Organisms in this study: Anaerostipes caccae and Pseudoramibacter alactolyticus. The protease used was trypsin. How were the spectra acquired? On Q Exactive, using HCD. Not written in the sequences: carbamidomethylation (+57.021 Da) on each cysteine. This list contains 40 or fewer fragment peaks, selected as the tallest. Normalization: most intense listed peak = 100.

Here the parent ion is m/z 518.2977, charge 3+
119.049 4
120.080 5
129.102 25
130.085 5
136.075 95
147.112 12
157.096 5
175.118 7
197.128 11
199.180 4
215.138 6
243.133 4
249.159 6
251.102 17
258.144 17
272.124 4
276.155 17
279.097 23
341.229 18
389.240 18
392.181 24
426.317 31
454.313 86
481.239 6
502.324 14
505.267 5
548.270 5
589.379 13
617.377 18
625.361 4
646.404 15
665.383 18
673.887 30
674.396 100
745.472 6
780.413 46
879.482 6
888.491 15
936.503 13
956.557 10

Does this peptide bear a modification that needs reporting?
No.

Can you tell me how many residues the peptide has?
Its length is 13 residues.

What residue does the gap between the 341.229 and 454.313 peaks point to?
The step is 113.084; leucine or isoleucine (L/I) has residue mass 113.084 and matches it.

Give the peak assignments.
y1-H2O 129.10, y1-NH3 130.09, imm Y 136.08, y1 147.11, int(GV) 157.10, int(IE-CO) 215.14, int(IE) 243.13, int(DY-CO) 251.10, y2-H2O 258.14, int(GVD) 272.12, y2 276.16, int(DY) 279.10, b3 341.23, y3 389.24, int(DYL) 392.18, a4 426.32, b4 454.31, y4 502.32, int(DYLI) 505.27, a5 589.38, b5 617.38, a6 646.40, y5 665.38, b6 674.40, y6 780.41, y7 879.48, b8 888.49, y8 936.50

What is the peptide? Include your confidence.
  RIALYGVDYLIEK, probability 99%

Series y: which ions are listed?
y1, y2, y3, y4, y5, y6, y7 and y8.

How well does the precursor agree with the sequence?
A theoretical m/z of 518.2960 puts the error at +3.3 ppm.